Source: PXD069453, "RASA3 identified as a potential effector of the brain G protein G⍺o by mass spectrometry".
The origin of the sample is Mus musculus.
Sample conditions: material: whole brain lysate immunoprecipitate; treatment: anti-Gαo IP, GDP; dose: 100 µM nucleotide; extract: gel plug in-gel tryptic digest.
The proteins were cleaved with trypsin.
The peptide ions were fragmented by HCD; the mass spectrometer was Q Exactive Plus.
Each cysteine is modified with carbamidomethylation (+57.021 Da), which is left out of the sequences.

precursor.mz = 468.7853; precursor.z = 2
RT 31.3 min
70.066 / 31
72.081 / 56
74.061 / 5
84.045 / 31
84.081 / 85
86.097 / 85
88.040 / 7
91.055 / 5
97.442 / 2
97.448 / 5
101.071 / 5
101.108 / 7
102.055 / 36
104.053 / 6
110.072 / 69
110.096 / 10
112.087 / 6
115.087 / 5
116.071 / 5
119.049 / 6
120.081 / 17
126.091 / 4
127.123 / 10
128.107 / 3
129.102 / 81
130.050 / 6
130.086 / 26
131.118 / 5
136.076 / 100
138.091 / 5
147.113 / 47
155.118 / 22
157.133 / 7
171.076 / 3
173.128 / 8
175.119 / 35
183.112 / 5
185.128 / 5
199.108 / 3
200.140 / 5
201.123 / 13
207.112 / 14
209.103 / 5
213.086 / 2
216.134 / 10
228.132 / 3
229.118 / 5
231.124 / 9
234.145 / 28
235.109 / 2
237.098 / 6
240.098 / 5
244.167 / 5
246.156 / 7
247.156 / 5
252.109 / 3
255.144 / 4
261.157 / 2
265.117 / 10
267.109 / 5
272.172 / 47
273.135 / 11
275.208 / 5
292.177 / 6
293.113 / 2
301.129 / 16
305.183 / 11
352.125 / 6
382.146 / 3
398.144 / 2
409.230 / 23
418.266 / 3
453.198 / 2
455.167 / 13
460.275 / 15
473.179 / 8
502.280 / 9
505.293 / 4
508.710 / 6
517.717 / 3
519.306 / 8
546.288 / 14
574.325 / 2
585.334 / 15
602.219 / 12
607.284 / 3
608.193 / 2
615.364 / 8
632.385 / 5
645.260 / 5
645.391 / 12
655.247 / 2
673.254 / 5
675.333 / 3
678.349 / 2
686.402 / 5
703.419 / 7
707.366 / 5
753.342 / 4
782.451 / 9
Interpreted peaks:
imm. K-NH3 84.081
imm. L/I 86.097
imm. K 101.108
imm. H 110.072
a1 127.123
y1-H2O 129.102
y1-NH3 130.086
y1 147.113
b1 155.118
y4-NH3++ 201.123
y2-H2O 216.134
y2 234.145
b2 292.177
y3 305.183
y4 418.266
parent-NH3++ 460.275
b4-NH3 502.280
b4 519.306
b5-NH3 615.364
b5 632.385
y6 645.391
b6-NH3 686.402
b6 703.419
y7 782.451
Peptide: (+26)-KHNLLASK
Reliability: probable, 85%
Alternative assignments: none of these (outside chance, 15%)
Calculated mass: 935.5553 Da
Precursor error: +0.8 ppm
Matched intensity: 44%
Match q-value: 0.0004
Source protein: Spectrin beta chain, non-erythrocytic 1 (Sptbn1, Q62261)
Position in protein: 1478-1485
Order not shown by the fragments: N3-L4